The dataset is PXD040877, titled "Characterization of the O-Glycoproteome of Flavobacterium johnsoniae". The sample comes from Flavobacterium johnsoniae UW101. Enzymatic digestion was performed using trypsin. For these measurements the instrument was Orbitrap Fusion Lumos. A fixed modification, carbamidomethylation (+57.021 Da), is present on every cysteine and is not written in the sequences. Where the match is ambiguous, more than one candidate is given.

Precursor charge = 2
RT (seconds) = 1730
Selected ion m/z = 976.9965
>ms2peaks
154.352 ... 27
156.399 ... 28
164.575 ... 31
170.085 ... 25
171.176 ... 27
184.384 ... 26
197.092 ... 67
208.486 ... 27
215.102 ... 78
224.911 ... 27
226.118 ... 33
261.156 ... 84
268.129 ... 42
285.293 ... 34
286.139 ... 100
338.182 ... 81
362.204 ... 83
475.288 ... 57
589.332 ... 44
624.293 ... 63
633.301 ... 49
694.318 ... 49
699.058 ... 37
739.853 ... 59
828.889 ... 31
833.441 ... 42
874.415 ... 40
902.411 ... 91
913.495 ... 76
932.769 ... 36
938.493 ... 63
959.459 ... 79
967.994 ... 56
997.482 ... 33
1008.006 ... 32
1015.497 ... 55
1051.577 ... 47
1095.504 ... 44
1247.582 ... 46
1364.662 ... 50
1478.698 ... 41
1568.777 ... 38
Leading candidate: (ac)-TAAVGHDAHISYVNLTNK [probable, 85%]; or something else [outside chance, 15%]
PTMs: acetylation on the N-terminus
Molecular formula: C85H133N25O28
Calculated mass: 1951.9752 Da
Precursor error: +1.7 ppm
Matched intensity: 68%
Cleavages seen: 11 of 17
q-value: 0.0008
Annotated peaks: 261.156 -> y2+; 362.204 -> y3+; 475.288 -> y4+; 589.332 -> y5+; 938.493 -> y8+; 1051.577 -> y9+; 1568.777 -> y14+; 215.102 -> b2+; 286.139 -> b3+; 694.318 -> b7+; 902.411 -> b9+; 1015.497 -> b10+; 633.301 -> b12++; 1364.662 -> b13+; 1478.698 -> b14+; 739.853 -> b14++; 197.092 -> b2-H2O+; 268.129 -> b3-H2O+; 997.482 -> b10-H2O+; 1247.582 -> b12-H2O+; 624.293 -> b12-H2O++; 874.415 -> a9+; 967.994 -> precursor-H2O++; 338.182 -> int. HIS